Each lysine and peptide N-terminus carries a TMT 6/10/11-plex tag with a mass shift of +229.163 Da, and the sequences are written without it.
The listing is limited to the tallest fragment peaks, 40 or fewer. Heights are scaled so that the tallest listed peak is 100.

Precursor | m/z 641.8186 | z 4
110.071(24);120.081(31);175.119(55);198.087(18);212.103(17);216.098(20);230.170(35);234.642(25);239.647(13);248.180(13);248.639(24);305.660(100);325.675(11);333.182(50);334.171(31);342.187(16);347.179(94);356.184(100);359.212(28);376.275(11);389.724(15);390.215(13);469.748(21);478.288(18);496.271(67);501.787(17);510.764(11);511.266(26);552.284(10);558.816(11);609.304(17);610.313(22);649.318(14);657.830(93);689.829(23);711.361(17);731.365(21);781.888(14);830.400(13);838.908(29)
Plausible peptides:
1. EHNTLNTFPNM[Oxidation]ALNEDFRR: high
Modified residues: oxidation on M11; Precursor mass error: +0.5 ppm; Share of listed intensity explained: 72%; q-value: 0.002; Residues whose order the peaks leave open: L5-N6, T7-F8, P9-M11, A12-D16, F17-R18
Assignments:
- 110.071: imm. H
- 120.081: imm. F
- 175.119: y(1)
- 198.087: internal-NT-H2O
- 212.103: internal-PN
- 216.098: internal-NT
- 230.170: tag ion
- 239.647: y(3)²⁺
- 248.639: b(2)²⁺
- 305.660: b(3)²⁺
- 347.179: b(4)-H2O²⁺
- 356.184: b(4)²⁺
- 359.212: b(1)
- 469.748: b(6)²⁺
- 478.288: y(3)
- 496.271: b(2)
- 510.764: y(8)²⁺
- 511.266: b(7)-H2O²⁺
- 610.313: b(3)
- 657.830: y(11)-CH4SO²⁺
- 689.829: y(11)²⁺
- 711.361: b(4)

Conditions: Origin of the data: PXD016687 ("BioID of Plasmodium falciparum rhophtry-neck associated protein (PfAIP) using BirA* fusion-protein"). The sample was sourced from Plasmodium falciparum. Experimental condition: material: schizont-infected erythrocytes; genotype: PfAIP-2xFKBP-GFP with mCherry-FRB-BirA* ligase; extract: streptavidin enrichment of biotinylated proteins; method: TMT labelling, nanoLC-MS/MS Q Exactive Plus, positive DDA; mixed samples: rapalog-treated and untreated. Digestion: trypsin.